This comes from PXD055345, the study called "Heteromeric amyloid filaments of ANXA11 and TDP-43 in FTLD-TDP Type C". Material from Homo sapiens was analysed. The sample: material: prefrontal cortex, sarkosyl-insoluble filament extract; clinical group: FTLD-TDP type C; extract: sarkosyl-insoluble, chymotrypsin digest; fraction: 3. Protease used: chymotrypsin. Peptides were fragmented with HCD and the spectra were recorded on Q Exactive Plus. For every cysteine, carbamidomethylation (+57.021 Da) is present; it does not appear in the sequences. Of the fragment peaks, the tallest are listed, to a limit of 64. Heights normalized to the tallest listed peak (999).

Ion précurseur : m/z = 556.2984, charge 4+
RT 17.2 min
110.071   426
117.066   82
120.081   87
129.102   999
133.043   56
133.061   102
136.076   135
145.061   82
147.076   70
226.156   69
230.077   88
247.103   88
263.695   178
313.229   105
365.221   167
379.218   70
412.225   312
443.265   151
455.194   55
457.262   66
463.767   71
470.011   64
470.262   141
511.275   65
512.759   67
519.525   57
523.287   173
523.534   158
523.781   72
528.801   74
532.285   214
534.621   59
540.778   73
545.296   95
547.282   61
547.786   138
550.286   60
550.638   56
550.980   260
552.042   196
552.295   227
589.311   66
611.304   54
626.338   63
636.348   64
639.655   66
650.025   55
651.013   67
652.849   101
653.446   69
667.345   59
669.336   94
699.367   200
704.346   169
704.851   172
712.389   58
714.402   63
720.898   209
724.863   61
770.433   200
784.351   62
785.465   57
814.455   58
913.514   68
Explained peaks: imm H (110.071); prec-NH3^4+ M+1 (552.295); prec-NH3^4+ (552.042); y1 (133.061); y6 (669.336); y2 (247.103); y2-NH3 (230.077); b2 (145.061); a2 (117.066); b7^2+ (379.218); b9 (913.514); b9^2+ (457.262); b6-H2O (626.338); y14-NH3^2+ (724.863); b8 (814.455); y4 (455.194); y11-NH3^2+ (611.304)
Best match: GSKNRTIGVAAKNQQITHANN (confidence 0.90)
Molecular formula: C91H156N34O31
Monoisotopic mass: 2221.1676 Da
Explained intensity: 24%
Backbone bonds with an ion: 8 of 20
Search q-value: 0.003
From protein: Heat shock protein 105 kDa (HSPH1, Q92598)
Organism: Homo sapiens
Neutral mass: 2221.164 Da
Cleavage: one end was not made by the enzyme
Order not shown by the fragments: G1-S2, K3-I7, A10-Q15, I16-T17, H18-A19